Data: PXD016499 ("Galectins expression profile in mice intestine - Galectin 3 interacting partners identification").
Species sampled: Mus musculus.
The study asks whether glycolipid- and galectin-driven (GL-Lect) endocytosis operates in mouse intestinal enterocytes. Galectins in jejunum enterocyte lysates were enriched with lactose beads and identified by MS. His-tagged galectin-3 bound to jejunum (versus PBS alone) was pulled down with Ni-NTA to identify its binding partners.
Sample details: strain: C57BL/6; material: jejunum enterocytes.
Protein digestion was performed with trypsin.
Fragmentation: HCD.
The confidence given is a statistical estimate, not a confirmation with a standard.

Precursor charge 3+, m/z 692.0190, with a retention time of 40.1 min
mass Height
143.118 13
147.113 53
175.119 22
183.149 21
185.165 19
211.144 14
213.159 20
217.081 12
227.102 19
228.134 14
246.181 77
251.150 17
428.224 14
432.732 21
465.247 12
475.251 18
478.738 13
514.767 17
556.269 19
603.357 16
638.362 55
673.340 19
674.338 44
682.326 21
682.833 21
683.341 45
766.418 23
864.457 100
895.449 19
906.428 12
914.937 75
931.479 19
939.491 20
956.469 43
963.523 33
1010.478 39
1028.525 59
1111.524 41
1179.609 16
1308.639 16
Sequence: SPSRPLPEVTDEYKNDVK 99%
Mods: none | Chemical formula: C90H144N24O32 | Protein's organism: Mus musculus | Measured neutral mass: 2073.035 Da | Order taken from the database: S1-R4, P5-L6, P7-E8, Y13-K14, N15-D16
Explained peaks: y(1) = 147.113, int. PL-CO = 183.149, int. PL = 211.144, int. TD = 217.081, int. PE = 227.102, y(2) = 246.181, b(4) = 428.224, b(8)^2 = 432.732, y(4) = 475.251, y(9)^2 = 556.269, b(6) = 638.362, b(8) = 864.457, y(7) = 895.449, b(16)-NH3^2 = 906.428, b(16)^2 = 914.937, b(9) = 963.523, y(8) = 1010.478, y(9) = 1111.524, b(11) = 1179.609, b(12) = 1308.639